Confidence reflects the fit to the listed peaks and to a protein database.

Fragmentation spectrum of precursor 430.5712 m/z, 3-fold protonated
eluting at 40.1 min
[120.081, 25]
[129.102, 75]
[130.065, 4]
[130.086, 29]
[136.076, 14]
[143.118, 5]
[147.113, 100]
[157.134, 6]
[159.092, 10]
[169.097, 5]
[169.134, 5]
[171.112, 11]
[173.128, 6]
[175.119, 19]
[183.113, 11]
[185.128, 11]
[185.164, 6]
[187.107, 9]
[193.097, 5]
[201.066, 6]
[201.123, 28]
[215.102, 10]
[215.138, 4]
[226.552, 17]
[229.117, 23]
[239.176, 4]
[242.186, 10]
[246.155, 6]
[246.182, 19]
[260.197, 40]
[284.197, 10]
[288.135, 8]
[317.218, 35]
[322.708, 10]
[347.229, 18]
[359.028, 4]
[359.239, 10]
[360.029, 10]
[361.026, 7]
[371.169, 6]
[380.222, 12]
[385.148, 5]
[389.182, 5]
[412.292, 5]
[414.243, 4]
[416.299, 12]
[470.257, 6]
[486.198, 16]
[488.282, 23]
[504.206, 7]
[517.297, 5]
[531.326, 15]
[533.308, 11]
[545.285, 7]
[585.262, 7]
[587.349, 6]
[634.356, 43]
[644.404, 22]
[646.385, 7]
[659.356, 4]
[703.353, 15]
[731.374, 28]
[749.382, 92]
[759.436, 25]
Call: SRIGMTGVELAR
ID confidence: 90%
Modified residues: none | Formula: C53H96N18O17S | Theoretical neutral mass: 1288.6922 Da | Cleavages seen: 7 of 11 | Protein: Zn-dependent protease (Ferpe_1612, H9UDS8) | Measured neutral mass: 1288.692 Da
Fragment ions:
mz,ion
175.119,y1
246.155,y2
359.239,y3
488.282,y4
587.349,y5
414.243,b4
545.285,b5
703.353,b7

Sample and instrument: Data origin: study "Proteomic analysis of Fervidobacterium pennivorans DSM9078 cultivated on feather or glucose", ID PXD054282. Sample: Fervidobacterium pennivorans DSM 9078. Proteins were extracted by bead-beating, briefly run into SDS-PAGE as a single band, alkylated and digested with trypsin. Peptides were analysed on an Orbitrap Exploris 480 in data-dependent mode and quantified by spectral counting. Sample details: strain: DSM 9078; genome: CP003260. Digestion enzyme: trypsin. Acquisition was done on Orbitrap Exploris 480.